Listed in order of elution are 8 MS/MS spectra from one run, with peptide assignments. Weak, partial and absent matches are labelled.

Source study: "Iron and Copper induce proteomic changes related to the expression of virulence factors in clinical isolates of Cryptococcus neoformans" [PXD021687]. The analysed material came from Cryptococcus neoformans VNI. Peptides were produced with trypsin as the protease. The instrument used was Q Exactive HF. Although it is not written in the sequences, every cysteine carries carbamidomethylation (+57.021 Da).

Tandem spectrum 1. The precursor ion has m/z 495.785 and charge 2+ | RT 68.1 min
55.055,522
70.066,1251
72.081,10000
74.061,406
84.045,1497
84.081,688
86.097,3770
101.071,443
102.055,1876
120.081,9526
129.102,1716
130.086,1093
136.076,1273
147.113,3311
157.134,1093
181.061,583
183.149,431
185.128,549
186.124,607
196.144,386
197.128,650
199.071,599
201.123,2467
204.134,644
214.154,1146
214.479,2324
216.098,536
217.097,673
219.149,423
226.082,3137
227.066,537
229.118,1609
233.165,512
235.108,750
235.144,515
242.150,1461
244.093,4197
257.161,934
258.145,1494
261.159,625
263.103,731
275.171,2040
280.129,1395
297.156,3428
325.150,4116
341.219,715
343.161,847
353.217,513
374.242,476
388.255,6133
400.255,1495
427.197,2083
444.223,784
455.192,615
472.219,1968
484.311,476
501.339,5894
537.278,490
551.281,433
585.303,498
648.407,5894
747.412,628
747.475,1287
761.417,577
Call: ENVFILQK
Confidence: very high
Monoisotopic mass: 989.5546 Da
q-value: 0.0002
Identified fragments:
55.055,522 [?]
70.066,1251 [?]
72.081,10000 [imm V]
74.061,406 [?]
84.045,1497 [imm E-H2O]
84.081,688 [imm K-NH3]
86.097,3770 [imm L/I]
101.071,443 [imm Q]
102.055,1876 [a1]
120.081,9526 [imm F]
129.102,1716 [y1-H2O]
130.086,1093 [y1-NH3]
136.076,1273 [?]
147.113,3311 [y1]
157.134,1093 [?]
181.061,583 [?]
183.149,431 [?]
185.128,549 [?]
186.124,607 [?]
196.144,386 [?]
197.128,650 [?]
199.071,599 [?]
201.123,2467 [?]
204.134,644 [?]
214.154,1146 [int. LQ-CO]
214.479,2324 [?]
216.098,536 [a2]
217.097,673 [?]
219.149,423 [?]
226.082,3137 [b2-H2O]
227.066,537 [b2-NH3]
229.118,1609 [?]
233.165,512 [int. FI-CO]
235.108,750 [?]
235.144,515 [?]
242.150,1461 [int. LQ]
244.093,4197 [b2]
257.161,934 [y2-H2O]
258.145,1494 [y2-NH3]
261.159,625 [int. FI]
263.103,731 [?]
275.171,2040 [y2]
280.129,1395 [?]
297.156,3428 [?]
325.150,4116 [b3-H2O]
341.219,715 [?]
343.161,847 [b3]
353.217,513 [?]
374.242,476 [y6++]
388.255,6133 [y3]
400.255,1495 [?]
427.197,2083 [?]
444.223,784 [?]
455.192,615 [?]
472.219,1968 [b4-H2O]
484.311,476 [y4-NH3]
501.339,5894 [y4]
537.278,490 [?]
551.281,433 [?]
585.303,498 [b5-H2O]
648.407,5894 [y5]
747.412,628 [?]
747.475,1287 [y6]
761.417,577 [?]

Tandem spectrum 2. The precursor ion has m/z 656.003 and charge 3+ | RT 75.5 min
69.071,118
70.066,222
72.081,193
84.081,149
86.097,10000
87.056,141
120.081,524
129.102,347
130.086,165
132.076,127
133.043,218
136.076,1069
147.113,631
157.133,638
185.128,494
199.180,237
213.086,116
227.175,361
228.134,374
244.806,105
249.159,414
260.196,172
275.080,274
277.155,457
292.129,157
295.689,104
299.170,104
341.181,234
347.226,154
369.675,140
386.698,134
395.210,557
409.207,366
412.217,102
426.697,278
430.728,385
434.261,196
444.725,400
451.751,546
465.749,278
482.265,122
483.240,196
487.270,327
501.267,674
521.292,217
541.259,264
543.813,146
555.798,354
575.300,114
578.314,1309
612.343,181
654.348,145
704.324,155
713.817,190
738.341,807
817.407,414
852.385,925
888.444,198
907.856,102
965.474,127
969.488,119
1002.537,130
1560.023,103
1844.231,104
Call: PDKAEYLLAINCGSSSIK
Confidence: very high
Monoisotopic mass: 1964.9877 Da
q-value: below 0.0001
Identified fragments:
69.071,118 [?]
70.066,222 [imm P]
72.081,193 [?]
84.081,149 [imm K-NH3]
86.097,10000 [imm L/I]
87.056,141 [imm N]
120.081,524 [?]
129.102,347 [y1-H2O]
130.086,165 [y1-NH3]
132.076,127 [?]
133.043,218 [imm C(cam)]
136.076,1069 [imm Y]
147.113,631 [y1]
157.133,638 [int. LA-CO]
185.128,494 [int. LA]
199.180,237 [int. LL-CO]
213.086,116 [b2]
227.175,361 [int. LL]
228.134,374 [int. IN]
244.806,105 [?]
249.159,414 [int. YL-CO]
260.196,172 [y2]
275.080,274 [int. NC]
277.155,457 [int. YL]
292.129,157 [?]
295.689,104 [?]
299.170,104 [int. AIN]
341.181,234 [b3]
347.226,154 [y3]
369.675,140 [y7++]
386.698,134 [?]
395.210,557 [?]
409.207,366 [b7++]
412.217,102 [b4]
426.697,278 [y8++]
430.728,385 [?]
434.261,196 [y4]
444.725,400 [?]
451.751,546 [?]
465.749,278 [b8++]
482.265,122 [?]
483.240,196 [y9++]
487.270,327 [?]
501.267,674 [b9++]
521.292,217 [y5]
541.259,264 [b5]
543.813,146 [?]
555.798,354 [?]
575.300,114 [y11++]
578.314,1309 [y6]
612.343,181 [?]
654.348,145 [?]
704.324,155 [b6]
713.817,190 [?]
738.341,807 [y7]
817.407,414 [b7]
852.385,925 [y8]
888.444,198 [?]
907.856,102 [?]
965.474,127 [y9]
969.488,119 [?]
1002.537,130 [?]
1560.023,103 [?]
1844.231,104 [?]

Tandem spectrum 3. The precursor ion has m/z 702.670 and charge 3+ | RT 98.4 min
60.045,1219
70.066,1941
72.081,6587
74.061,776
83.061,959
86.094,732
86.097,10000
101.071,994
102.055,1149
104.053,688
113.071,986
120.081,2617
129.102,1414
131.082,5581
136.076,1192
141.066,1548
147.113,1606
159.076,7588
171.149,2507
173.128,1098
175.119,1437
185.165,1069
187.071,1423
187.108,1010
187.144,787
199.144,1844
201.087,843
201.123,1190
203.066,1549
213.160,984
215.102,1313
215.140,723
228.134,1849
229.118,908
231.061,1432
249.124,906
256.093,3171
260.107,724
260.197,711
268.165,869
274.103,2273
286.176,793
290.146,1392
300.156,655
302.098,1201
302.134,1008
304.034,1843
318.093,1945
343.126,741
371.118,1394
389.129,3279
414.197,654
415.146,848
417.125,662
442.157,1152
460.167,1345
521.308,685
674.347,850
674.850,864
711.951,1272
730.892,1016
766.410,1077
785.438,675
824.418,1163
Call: ASDDADALNLIFESPKEDR
Confidence: very high
Monoisotopic mass: 2104.9913 Da
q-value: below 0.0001
Identified fragments:
60.045,1219 [imm S]
70.066,1941 [imm P]
72.081,6587 [?]
74.061,776 [?]
83.061,959 [?]
86.094,732 [?]
86.097,10000 [imm L/I]
101.071,994 [?]
102.055,1149 [imm E]
104.053,688 [?]
113.071,986 [?]
120.081,2617 [imm F]
129.102,1414 [?]
131.082,5581 [a2]
136.076,1192 [?]
141.066,1548 [b2-H2O]
147.113,1606 [?]
159.076,7588 [b2]
171.149,2507 [?]
173.128,1098 [?]
175.119,1437 [y1]
185.165,1069 [?]
187.071,1423 [int. DA]
187.108,1010 [?]
187.144,787 [?]
199.144,1844 [?]
201.087,843 [?]
201.123,1190 [?]
203.066,1549 [int. SD]
213.160,984 [?]
215.102,1313 [?]
215.140,723 [?]
228.134,1849 [int. LN]
229.118,908 [?]
231.061,1432 [int. DD]
249.124,906 [?]
256.093,3171 [b3-H2O]
260.107,724 [?]
260.197,711 [?]
268.165,869 [?]
274.103,2273 [b3]
286.176,793 [?]
290.146,1392 [y2]
300.156,655 [int. DAL]
302.098,1201 [int. DDA]
302.134,1008 [?]
304.034,1843 [?]
318.093,1945 [int. SDD]
343.126,741 [?]
371.118,1394 [b4-H2O]
389.129,3279 [b4]
414.197,654 [int. DALN]
415.146,848 [?]
417.125,662 [int. DDAD]
442.157,1152 [b5-H2O]
460.167,1345 [b5]
521.308,685 [?]
674.347,850 [y11++]
674.850,864 [y11++ iso1]
711.951,1272 [?]
730.892,1016 [y12++]
766.410,1077 [y13++]
785.438,675 [?]
824.418,1163 [?]

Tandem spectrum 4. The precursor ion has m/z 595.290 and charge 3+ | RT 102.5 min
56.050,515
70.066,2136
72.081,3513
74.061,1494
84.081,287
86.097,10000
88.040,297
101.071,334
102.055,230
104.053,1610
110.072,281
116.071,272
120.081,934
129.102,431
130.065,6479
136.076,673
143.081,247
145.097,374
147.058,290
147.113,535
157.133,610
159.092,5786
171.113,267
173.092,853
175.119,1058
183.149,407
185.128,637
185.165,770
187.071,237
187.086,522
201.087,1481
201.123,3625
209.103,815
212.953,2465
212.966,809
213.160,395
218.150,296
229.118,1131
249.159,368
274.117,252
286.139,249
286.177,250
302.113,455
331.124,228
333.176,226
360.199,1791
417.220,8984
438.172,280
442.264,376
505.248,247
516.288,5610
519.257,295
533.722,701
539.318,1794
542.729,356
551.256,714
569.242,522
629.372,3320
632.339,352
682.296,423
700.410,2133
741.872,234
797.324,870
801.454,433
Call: AHGGDIMDWTALVGGQR
Confidence: very high
Monoisotopic mass: 1782.8472 Da
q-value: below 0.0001
Identified fragments:
56.050,515 [?]
70.066,2136 [?]
72.081,3513 [imm V]
74.061,1494 [imm T]
84.081,287 [?]
86.097,10000 [imm L/I]
88.040,297 [imm D]
101.071,334 [imm Q]
102.055,230 [?]
104.053,1610 [imm M]
110.072,281 [imm H]
116.071,272 [?]
120.081,934 [?]
129.102,431 [?]
130.065,6479 [?]
136.076,673 [?]
143.081,247 [?]
145.097,374 [int. TA-CO]
147.058,290 [?]
147.113,535 [?]
157.133,610 [int. AL-CO]
159.092,5786 [imm W]
171.113,267 [?]
173.092,853 [int. TA]
175.119,1058 [y1]
183.149,407 [?]
185.128,637 [int. AL]
185.165,770 [int. LV-CO]
187.071,237 [?]
187.086,522 [?]
201.087,1481 [?]
201.123,3625 [int. DI-CO]
209.103,815 [b2]
212.953,2465 [?]
212.966,809 [?]
213.160,395 [int. LV]
218.150,296 [?]
229.118,1131 [int. DI]
249.159,368 [?]
274.117,252 [int. DW-CO]
286.139,249 [int. GDI]
286.177,250 [int. TAL]
302.113,455 [int. DW]
331.124,228 [?]
333.176,226 [?]
360.199,1791 [y3]
417.220,8984 [y4]
438.172,280 [b5]
442.264,376 [?]
505.248,247 [?]
516.288,5610 [y5]
519.257,295 [?]
533.722,701 [b10-H2O++]
539.318,1794 [?]
542.729,356 [b10++]
551.256,714 [b6]
569.242,522 [b11-H2O++]
629.372,3320 [y6]
632.339,352 [?]
682.296,423 [b7]
700.410,2133 [y7]
741.872,234 [?]
797.324,870 [b8]
801.454,433 [y8]

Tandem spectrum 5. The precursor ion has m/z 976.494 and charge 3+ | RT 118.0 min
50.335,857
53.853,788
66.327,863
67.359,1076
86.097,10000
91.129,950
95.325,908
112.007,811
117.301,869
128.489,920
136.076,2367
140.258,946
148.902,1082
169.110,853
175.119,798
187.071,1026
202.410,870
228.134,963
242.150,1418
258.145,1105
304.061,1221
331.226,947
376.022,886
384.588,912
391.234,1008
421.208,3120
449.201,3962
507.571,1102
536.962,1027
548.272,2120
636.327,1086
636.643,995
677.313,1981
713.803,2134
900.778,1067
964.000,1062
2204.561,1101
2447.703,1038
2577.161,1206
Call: YEGVVEPTGELQLIEPLGDDEPRPFK
Confidence: low
Identified fragments:
50.335,857 [?]
53.853,788 [?]
66.327,863 [?]
67.359,1076 [?]
86.097,10000 [imm L/I]
91.129,950 [?]
95.325,908 [?]
112.007,811 [?]
117.301,869 [?]
128.489,920 [?]
136.076,2367 [imm Y]
140.258,946 [?]
148.902,1082 [?]
169.110,853 [?]
175.119,798 [?]
187.071,1026 [?]
202.410,870 [?]
228.134,963 [?]
242.150,1418 [?]
258.145,1105 [?]
304.061,1221 [?]
331.226,947 [?]
376.022,886 [?]
384.588,912 [?]
391.234,1008 [y3]
421.208,3120 [a4]
449.201,3962 [b4]
507.571,1102 [?]
536.962,1027 [?]
548.272,2120 [b5]
636.327,1086 [?]
636.643,995 [?]
677.313,1981 [b6]
713.803,2134 [?]
900.778,1067 [?]
964.000,1062 [?]
2204.561,1101 [?]
2447.703,1038 [?]
2577.161,1206 [?]

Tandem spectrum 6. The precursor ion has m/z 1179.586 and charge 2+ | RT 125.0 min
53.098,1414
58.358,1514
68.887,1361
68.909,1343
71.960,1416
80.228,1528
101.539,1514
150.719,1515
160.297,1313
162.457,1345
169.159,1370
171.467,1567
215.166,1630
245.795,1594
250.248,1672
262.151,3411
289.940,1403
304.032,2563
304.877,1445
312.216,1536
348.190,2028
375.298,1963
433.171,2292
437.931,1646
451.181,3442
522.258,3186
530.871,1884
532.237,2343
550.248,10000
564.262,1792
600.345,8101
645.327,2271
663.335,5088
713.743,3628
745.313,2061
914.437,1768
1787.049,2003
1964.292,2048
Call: SDTFVLPDTFGYSSQLPQISR
Confidence: high
Monoisotopic mass: 2357.1539 Da
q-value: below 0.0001
Identified fragments:
53.098,1414 [?]
58.358,1514 [?]
68.887,1361 [?]
68.909,1343 [?]
71.960,1416 [?]
80.228,1528 [?]
101.539,1514 [?]
150.719,1515 [?]
160.297,1313 [?]
162.457,1345 [?]
169.159,1370 [?]
171.467,1567 [?]
215.166,1630 [?]
245.795,1594 [?]
250.248,1672 [?]
262.151,3411 [y2]
289.940,1403 [?]
304.032,2563 [?]
304.877,1445 [?]
312.216,1536 [?]
348.190,2028 [int. TFV]
375.298,1963 [?]
433.171,2292 [b4-H2O]
437.931,1646 [?]
451.181,3442 [b4]
522.258,3186 [a5]
530.871,1884 [?]
532.237,2343 [b5-H2O]
550.248,10000 [b5]
564.262,1792 [?]
600.345,8101 [y5]
645.327,2271 [b6-H2O]
663.335,5088 [b6]
713.743,3628 [?]
745.313,2061 [?]
914.437,1768 [?]
1787.049,2003 [?]
1964.292,2048 [?]

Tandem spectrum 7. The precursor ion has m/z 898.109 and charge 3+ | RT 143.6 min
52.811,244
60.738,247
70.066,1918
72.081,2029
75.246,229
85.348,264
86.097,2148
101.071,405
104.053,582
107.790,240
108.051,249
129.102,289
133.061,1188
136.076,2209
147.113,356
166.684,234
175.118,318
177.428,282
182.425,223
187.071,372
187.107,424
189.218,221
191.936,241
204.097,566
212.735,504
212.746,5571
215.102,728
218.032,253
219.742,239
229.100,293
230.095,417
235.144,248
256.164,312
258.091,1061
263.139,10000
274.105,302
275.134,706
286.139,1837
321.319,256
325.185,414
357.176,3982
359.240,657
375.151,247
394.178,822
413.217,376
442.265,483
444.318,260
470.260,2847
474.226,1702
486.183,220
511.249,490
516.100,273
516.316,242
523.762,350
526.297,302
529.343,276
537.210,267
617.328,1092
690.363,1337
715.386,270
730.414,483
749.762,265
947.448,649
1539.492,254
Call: DVAAIFIEPVQGEGGYVPCPPAFMK
Confidence: high
Monoisotopic mass: 2691.3077 Da
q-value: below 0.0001
Identified fragments:
52.811,244 [?]
60.738,247 [?]
70.066,1918 [imm P]
72.081,2029 [imm V]
75.246,229 [?]
85.348,264 [?]
86.097,2148 [imm L/I]
101.071,405 [imm Q]
104.053,582 [imm M]
107.790,240 [?]
108.051,249 [?]
129.102,289 [y1-H2O]
133.061,1188 [?]
136.076,2209 [imm Y]
147.113,356 [y1]
166.684,234 [?]
175.118,318 [?]
177.428,282 [?]
182.425,223 [?]
187.071,372 [int. GE]
187.107,424 [a2]
189.218,221 [?]
191.936,241 [?]
204.097,566 [?]
212.735,504 [?]
212.746,5571 [?]
215.102,728 [b2]
218.032,253 [?]
219.742,239 [?]
229.100,293 [?]
230.095,417 [int. PC-CO]
235.144,248 [int. YV-CO]
256.164,312 [int. AAI]
258.091,1061 [int. PC]
263.139,10000 [int. YV]
274.105,302 [?]
275.134,706 [?]
286.139,1837 [b3]
321.319,256 [?]
325.185,414 [int. PVQ]
357.176,3982 [b4]
359.240,657 [?]
375.151,247 [?]
394.178,822 [?]
413.217,376 [int. PPAF]
442.265,483 [a5]
444.318,260 [?]
470.260,2847 [b5]
474.226,1702 [y8++]
486.183,220 [?]
511.249,490 [int. PVQGE]
516.100,273 [?]
516.316,242 [?]
523.762,350 [y9++]
526.297,302 [?]
529.343,276 [?]
537.210,267 [?]
617.328,1092 [b6]
690.363,1337 [y6]
715.386,270 [?]
730.414,483 [b7]
749.762,265 [?]
947.448,649 [y8]
1539.492,254 [?]

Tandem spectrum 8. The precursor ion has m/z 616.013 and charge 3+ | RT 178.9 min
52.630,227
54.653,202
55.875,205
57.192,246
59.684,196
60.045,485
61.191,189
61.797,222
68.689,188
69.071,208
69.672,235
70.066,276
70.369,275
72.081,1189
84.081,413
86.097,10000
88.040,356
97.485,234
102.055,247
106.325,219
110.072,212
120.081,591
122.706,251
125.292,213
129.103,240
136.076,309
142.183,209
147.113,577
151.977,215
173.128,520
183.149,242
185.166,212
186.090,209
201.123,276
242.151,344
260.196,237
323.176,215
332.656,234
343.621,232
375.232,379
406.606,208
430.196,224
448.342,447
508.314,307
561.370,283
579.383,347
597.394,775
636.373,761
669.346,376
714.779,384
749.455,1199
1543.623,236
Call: TPIELDLDSILQFTIK
Confidence: high
Monoisotopic mass: 1845.0135 Da
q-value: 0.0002
Identified fragments:
52.630,227 [?]
54.653,202 [?]
55.875,205 [?]
57.192,246 [?]
59.684,196 [?]
60.045,485 [imm S]
61.191,189 [?]
61.797,222 [?]
68.689,188 [?]
69.071,208 [?]
69.672,235 [?]
70.066,276 [imm P]
70.369,275 [?]
72.081,1189 [?]
84.081,413 [imm K-NH3]
86.097,10000 [imm L/I]
88.040,356 [imm D]
97.485,234 [?]
102.055,247 [imm E]
106.325,219 [?]
110.072,212 [?]
120.081,591 [imm F]
122.706,251 [?]
125.292,213 [?]
129.103,240 [y1-H2O]
136.076,309 [?]
142.183,209 [?]
147.113,577 [y1]
151.977,215 [?]
173.128,520 [int. SI-CO]
183.149,242 [?]
185.166,212 [?]
186.090,209 [?]
201.123,276 [int. SI]
242.151,344 [int. LQ]
260.196,237 [y2]
323.176,215 [?]
332.656,234 [?]
343.621,232 [?]
375.232,379 [y6++]
406.606,208 [?]
430.196,224 [?]
448.342,447 [?]
508.314,307 [y4]
561.370,283 [?]
579.383,347 [?]
597.394,775 [?]
636.373,761 [y5]
669.346,376 [b6]
714.779,384 [?]
749.455,1199 [y6]
1543.623,236 [?]